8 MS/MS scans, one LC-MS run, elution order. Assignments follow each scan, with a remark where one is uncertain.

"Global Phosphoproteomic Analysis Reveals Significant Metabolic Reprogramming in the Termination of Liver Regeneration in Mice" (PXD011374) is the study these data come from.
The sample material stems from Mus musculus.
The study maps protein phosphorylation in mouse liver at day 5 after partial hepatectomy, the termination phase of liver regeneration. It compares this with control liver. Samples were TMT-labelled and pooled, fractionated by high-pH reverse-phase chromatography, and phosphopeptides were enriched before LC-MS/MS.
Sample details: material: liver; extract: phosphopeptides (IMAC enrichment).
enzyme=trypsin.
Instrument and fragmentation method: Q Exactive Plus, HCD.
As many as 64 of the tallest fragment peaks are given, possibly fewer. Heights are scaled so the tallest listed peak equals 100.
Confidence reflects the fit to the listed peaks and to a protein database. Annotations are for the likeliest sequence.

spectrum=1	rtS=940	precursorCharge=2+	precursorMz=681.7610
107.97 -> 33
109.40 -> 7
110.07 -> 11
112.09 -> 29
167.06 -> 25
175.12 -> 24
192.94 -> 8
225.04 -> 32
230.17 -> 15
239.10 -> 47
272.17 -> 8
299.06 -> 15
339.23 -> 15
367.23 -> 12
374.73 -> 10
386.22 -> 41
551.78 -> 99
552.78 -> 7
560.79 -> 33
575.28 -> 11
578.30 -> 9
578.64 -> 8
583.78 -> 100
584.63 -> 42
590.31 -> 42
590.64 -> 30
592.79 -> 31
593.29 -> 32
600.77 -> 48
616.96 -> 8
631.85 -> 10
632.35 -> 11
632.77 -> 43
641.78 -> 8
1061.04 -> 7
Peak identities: 175.12 is y1+ +R, 386.22 is y3+ +PN, 367.23 is b1+ +[+229.1629]-H, 339.23 is a1+, 632.77 is precursor-H3PO4++, 110.07 is immonium H, 112.09 is immonium R-NH3, 230.17 is tag ion
ID: [+229.1629]-HM[+15.9949]S[+79.9663]ES[+79.9663]PNR [90%]
Elemental formula: C45[13C]4H82N15[15N]O23P2S | Monoisotopic mass: 1361.5039 Da | Precursor error: +2.6 ppm | Measured neutral mass: 1361.507 Da

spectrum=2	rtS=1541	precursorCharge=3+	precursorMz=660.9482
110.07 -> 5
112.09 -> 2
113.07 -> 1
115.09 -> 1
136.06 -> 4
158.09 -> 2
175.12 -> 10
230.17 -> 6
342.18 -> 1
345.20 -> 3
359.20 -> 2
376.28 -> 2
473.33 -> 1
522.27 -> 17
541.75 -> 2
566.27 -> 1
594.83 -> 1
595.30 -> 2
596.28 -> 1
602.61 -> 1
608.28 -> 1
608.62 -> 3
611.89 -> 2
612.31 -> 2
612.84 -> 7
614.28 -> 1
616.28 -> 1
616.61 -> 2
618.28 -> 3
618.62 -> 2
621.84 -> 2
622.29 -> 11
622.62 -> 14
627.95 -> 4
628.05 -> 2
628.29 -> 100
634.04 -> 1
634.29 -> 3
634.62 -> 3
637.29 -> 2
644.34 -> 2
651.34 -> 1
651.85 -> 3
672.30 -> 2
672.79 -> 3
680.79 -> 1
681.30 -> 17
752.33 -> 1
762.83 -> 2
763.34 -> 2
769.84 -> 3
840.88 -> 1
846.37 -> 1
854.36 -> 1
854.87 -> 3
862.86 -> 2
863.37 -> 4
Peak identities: 175.12 is y1+ +R, 359.20 is y3+ +PS, 522.27 is y4+ +Y, 637.29 is y5+ +D, 752.33 is y6+ +D, 541.75 is y9++ +SSR, 345.20 is b1+ +[+229.1629]-D, 595.30 is b3+ +YS, 672.79 is b9++, 158.09 is y1-NH3+, 342.18 is y3-NH3+, 769.84 is y13-H3PO4++, 566.27 is b8-H3PO4++, 681.30 is b10-H3PO4++, 762.83 is b11-H3PO4++, 854.87 is b13-H3PO4++, 628.29 is precursor-H3PO4+++, 110.07 is immonium H, 112.09 is immonium R-NH3, 230.17 is tag ion
ID: [+229.1629]-DYSHS[+79.9663]SSRDDYPSR [80%]; alternatively [+229.1629]-DYS[+79.9663]HSSSRDDYPSR [5%]; alternatively [+229.1629]-DYSHSSS[+79.9663]RDDYPSR [5%]; alternatively [+229.1629]-DYSHSS[+79.9663]SRDDYPSR [5%]
Positional isomers that this scan does not fully resolve.
Measured neutral mass: 1979.823 Da

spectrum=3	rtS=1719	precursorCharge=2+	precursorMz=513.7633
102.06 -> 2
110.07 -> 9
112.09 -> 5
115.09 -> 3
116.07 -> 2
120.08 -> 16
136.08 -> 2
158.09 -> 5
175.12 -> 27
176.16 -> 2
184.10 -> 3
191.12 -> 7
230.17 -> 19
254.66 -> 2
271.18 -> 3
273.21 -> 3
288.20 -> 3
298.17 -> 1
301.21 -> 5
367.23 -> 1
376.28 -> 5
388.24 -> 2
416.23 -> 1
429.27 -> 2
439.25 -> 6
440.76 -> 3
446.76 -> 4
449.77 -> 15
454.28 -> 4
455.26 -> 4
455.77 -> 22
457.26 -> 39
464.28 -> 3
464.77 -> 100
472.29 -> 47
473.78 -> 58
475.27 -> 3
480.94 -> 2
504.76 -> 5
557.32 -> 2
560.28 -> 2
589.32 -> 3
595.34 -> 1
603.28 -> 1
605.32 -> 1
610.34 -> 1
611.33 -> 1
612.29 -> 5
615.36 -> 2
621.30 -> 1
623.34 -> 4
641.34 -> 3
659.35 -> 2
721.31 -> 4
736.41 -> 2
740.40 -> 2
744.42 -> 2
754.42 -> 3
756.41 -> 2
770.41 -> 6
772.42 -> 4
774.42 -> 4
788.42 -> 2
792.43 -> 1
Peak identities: 175.12 is y1+ +R, 288.20 is y2+ +L, 472.29 is y4+ +PS, 301.21 is b1+ +[+229.1629]-A, 388.24 is b2+ +S, 158.09 is y1-NH3+, 271.18 is y2-NH3+, 454.28 is y4-H2O+, 455.26 is y4-NH3+, 457.26 is b3-H3PO4+, 641.34 is b5-H3PO4+, 721.31 is b5-H2O+, 754.42 is b6-H3PO4+, 273.21 is a1+, 464.77 is precursor-H3PO4++, 504.76 is precursor-H2O++, 112.09 is immonium R-NH3, 230.17 is tag ion
ID: [+229.1629]-ASS[+79.9663]PSLR [98%]
Elemental formula: C37[13C]4H73N11[15N]O16P | Monoisotopic mass: 1025.5110 Da | Precursor error: +1.1 ppm | Measured neutral mass: 1025.512 Da

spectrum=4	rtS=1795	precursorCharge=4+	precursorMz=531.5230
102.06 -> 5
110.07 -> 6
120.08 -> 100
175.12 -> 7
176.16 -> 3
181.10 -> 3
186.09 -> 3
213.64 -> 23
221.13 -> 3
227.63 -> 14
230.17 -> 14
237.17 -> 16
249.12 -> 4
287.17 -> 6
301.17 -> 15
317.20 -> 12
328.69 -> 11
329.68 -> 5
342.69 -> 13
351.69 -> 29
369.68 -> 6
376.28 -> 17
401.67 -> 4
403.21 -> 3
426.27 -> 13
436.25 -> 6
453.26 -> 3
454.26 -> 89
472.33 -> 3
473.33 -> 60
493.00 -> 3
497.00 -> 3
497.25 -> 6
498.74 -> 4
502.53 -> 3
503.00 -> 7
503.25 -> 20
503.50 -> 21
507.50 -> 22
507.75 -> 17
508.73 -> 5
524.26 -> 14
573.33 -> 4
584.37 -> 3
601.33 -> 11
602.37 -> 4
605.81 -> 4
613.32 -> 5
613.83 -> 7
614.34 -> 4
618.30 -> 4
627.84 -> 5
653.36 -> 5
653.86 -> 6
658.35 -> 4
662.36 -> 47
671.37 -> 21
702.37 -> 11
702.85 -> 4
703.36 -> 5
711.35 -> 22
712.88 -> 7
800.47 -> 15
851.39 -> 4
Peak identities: 376.28 is y1+ +K[+229.1629], 473.33 is y2+ +P, 237.17 is y2++, 602.37 is y3+ +E, 800.47 is y5+ +PT, 605.81 is y8++ +SRS[+79.9663], 711.35 is y10++ +PN, 317.20 is b1+ +[+229.1629]-S, 454.26 is b2+ +H, 227.63 is b2++, 601.33 is b3+ +F, 301.17 is b3++, 702.37 is b4+ +T, 351.69 is b4++, 613.83 is y9-H3PO4++, 662.36 is y10-H3PO4++, 702.85 is y10-NH3++, 712.88 is y11-H3PO4++, 436.25 is b2-H2O+, 342.69 is b4-H2O++, 613.32 is b9-H3PO4++, 426.27 is a2+, 573.33 is a3+, 221.13 is internal FT-CO, 249.12 is internal FT, 102.06 is immonium E, 110.07 is immonium H, 120.08 is immonium F, 230.17 is tag ion
ID: [+229.1629]-SHFTPNSRS[+79.9663]PTEPK[+229.1629] [85%]; alternatively [+229.1629]-SHFTPNS[+79.9663]RSPTEPK[+229.1629] [15%]
Positional isomers that this scan does not fully resolve.
Elemental formula: C84[13C]8H146N23[15N]2O30P | Monoisotopic mass: 2122.0614 Da | Precursor error: +0.7 ppm | Measured neutral mass: 2122.063 Da

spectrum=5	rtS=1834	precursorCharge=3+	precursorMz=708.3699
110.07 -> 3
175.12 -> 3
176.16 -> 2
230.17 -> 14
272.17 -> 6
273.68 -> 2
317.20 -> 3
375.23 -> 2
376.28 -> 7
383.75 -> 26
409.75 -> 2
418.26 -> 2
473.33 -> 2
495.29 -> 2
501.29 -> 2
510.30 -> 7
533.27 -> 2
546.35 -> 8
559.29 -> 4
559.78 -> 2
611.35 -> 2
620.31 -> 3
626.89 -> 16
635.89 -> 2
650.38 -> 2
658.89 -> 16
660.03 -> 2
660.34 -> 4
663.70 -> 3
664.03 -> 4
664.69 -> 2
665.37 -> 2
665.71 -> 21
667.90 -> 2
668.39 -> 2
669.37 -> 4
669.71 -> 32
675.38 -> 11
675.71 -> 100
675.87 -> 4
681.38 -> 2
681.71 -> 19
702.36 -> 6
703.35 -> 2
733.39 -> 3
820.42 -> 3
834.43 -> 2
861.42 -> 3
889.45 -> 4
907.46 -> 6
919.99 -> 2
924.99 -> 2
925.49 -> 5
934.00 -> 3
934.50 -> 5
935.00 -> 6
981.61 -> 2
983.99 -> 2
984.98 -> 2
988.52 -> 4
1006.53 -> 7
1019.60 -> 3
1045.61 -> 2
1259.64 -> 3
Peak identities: 376.28 is y1+ +K[+229.1629], 383.75 is y4++ +PHR, 559.29 is y7++ +PSS[+79.9663], 317.20 is b1+ +[+229.1629]-S, 533.27 is b3+ +SE, 620.31 is b4+ +S, 733.39 is b5+ +L, 820.42 is b6+ +S, 907.46 is b7+ +S, 1006.53 is b8+ +V, 375.23 is y4-NH3++, 418.26 is y5-H3PO4++, 1019.60 is y7-H3PO4+, 510.30 is y7-H3PO4++, 889.45 is b7-H2O+, 988.52 is b8-H2O+, 1259.64 is b11-H3PO4+, 675.71 is precursor-H3PO4+++, 702.36 is precursor-H2O+++, 110.07 is immonium H, 230.17 is tag ion
ID: [+229.1629]-SSESLSSVPSS[+79.9663]PHRK[+229.1629] [95%]; alternatively [+229.1629]-SSESLSSVPS[+79.9663]SPHRK[+229.1629] [5%]
Positional isomers that this scan does not fully resolve.
Elemental formula: C81[13C]8H150N23[15N]2O32P | Monoisotopic mass: 2122.0825 Da | Precursor error: +2.5 ppm | Measured neutral mass: 2122.088 Da

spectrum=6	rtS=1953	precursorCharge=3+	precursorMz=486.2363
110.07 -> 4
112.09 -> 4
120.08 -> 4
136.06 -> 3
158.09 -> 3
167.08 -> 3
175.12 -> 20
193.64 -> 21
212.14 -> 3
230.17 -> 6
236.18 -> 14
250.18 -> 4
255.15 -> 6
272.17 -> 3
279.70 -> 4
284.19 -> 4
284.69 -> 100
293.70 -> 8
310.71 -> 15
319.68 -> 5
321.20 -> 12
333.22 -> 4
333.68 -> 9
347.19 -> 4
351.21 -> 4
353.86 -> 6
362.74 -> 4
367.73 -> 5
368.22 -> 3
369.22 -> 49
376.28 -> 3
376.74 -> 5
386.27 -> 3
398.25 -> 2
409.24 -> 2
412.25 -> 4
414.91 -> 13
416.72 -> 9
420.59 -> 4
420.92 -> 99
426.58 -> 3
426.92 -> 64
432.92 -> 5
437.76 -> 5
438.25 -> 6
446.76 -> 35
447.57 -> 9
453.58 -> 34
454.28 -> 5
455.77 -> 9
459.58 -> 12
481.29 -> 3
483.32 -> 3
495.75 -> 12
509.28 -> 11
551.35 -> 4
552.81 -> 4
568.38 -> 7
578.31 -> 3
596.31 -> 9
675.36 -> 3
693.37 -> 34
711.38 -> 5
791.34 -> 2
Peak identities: 175.12 is y1+ +R, 272.17 is y2+ +P, 369.22 is y3+ +P, 791.34 is y7+, 386.27 is b1+ +[+229.1629]-R, 193.64 is b1++, 250.18 is b2++ +L, 333.68 is b3++ +S[+79.9663], 158.09 is y1-NH3+, 255.15 is y2-NH3+, 351.21 is y3-H2O+, 509.28 is y5-H3PO4+, 596.31 is y6-H3PO4+, 693.37 is y7-H3PO4+, 347.19 is y7-H3PO4++, 568.38 is b3-H3PO4+, 284.69 is b3-H3PO4++, 333.22 is b4-H3PO4++, 376.74 is b5-H3PO4++, 416.72 is b5-H2O++, 412.25 is b6-H3PO4++, 495.75 is b7-H3PO4++, 453.58 is precursor-H3PO4+++, 112.09 is immonium R-NH3, 230.17 is tag ion
ID: [+229.1629]-RLS[+79.9663]PSAS[+79.9663]PPR [95%]
Elemental formula: C53[13C]4H100N17[15N]O22P2 | Monoisotopic mass: 1455.6839 Da | Precursor error: +2.1 ppm | Measured neutral mass: 1455.687 Da

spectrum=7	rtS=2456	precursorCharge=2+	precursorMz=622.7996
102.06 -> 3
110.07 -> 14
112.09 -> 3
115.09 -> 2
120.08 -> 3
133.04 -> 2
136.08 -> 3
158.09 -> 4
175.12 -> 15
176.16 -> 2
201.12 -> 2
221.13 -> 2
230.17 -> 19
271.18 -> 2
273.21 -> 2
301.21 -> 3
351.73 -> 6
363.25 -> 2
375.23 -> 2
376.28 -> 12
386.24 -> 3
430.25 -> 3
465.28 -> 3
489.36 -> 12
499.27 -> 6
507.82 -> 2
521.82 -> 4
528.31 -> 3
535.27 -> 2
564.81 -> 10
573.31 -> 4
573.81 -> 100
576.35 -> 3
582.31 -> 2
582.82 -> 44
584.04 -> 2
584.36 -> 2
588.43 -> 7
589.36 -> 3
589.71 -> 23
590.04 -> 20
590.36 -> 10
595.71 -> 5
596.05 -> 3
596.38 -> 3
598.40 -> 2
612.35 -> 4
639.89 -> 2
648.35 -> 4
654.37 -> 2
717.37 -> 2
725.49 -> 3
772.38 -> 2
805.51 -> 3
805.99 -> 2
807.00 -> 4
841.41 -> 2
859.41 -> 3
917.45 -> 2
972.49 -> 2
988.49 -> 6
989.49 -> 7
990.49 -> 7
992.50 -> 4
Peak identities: 175.12 is y1+ +R, 375.23 is y3+ +SL, 535.27 is y4+ +C[+57.0215], 648.35 is y5+ +I, 301.21 is b1+ +[+229.1629]-A, 430.25 is b2+ +E, 158.09 is y1-NH3+, 271.18 is y2-NH3+, 717.37 is y6-H3PO4+, 499.27 is b3-H3PO4+, 612.35 is b4-H3PO4+, 772.38 is b5-H3PO4+, 859.41 is b6-H3PO4+, 972.49 is b7-H3PO4+, 273.21 is a1+, 573.81 is precursor-H3PO4++, 102.06 is immonium E, 112.09 is immonium R-NH3, 133.04 is immonium C(cam), 230.17 is tag ion
ID: [+229.1629]-AES[+79.9663]IC[+57.0215]SLR [99%]
Elemental formula: C45[13C]4H87N13[15N]O19PS | Monoisotopic mass: 1243.5835 Da | Precursor error: +0.9 ppm | Measured neutral mass: 1243.585 Da

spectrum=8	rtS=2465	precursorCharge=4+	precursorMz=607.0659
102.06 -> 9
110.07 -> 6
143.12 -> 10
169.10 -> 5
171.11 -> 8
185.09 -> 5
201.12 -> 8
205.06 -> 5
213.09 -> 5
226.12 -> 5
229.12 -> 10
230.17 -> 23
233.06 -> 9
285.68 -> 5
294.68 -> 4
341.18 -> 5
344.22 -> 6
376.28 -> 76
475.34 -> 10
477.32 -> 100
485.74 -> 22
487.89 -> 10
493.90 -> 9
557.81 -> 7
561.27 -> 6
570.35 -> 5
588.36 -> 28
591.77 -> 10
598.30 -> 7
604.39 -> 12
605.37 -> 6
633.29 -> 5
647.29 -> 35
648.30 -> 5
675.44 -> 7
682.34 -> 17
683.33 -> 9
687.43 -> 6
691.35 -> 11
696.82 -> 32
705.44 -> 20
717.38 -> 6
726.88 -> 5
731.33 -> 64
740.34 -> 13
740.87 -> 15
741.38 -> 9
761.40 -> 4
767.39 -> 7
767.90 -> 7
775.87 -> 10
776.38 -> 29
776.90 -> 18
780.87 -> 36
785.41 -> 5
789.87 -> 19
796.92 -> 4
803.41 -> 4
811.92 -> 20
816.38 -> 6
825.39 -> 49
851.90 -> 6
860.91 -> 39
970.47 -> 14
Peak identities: 376.28 is y1+ +K[+229.1629], 477.32 is y2+ +T, 705.44 is y4+ +VE, 561.27 is b3+ +[+229.1629]-SED, 717.38 is b4+ +R, 647.29 is b9++, 696.82 is b10++ +V, 740.34 is b11++ +S, 789.87 is b12++ +V, 825.39 is b13++ +A, 860.91 is b14++ +A, 588.36 is y3-H2O+, 294.68 is y3-H2O++, 687.43 is y4-H2O+, 344.22 is y4-H2O++, 970.47 is b7-H3PO4+, 485.74 is b7-H3PO4++, 598.30 is b9-H3PO4++, 691.35 is b11-H3PO4++, 731.33 is b11-H2O++, 780.87 is b12-H2O++, 816.38 is b13-H2O++, 811.92 is b14-H3PO4++, 851.90 is b14-H2O++, 143.12 is internal VA-CO, 171.11 is internal VA, 185.09 is internal PS, 201.12 is internal VE-CO, 226.12 is internal PQ, 229.12 is internal VE, 102.06 is immonium E, 230.17 is tag ion
ID: [+229.1629]-SEDRPSS[+79.9663]PQVSVAAVETK[+229.1629] [75%]; alternatively [+229.1629]-SEDRPS[+79.9663]SPQVSVAAVETK[+229.1629] [20%]
Positional isomers that this scan does not fully resolve.
Measured neutral mass: 2424.234 Da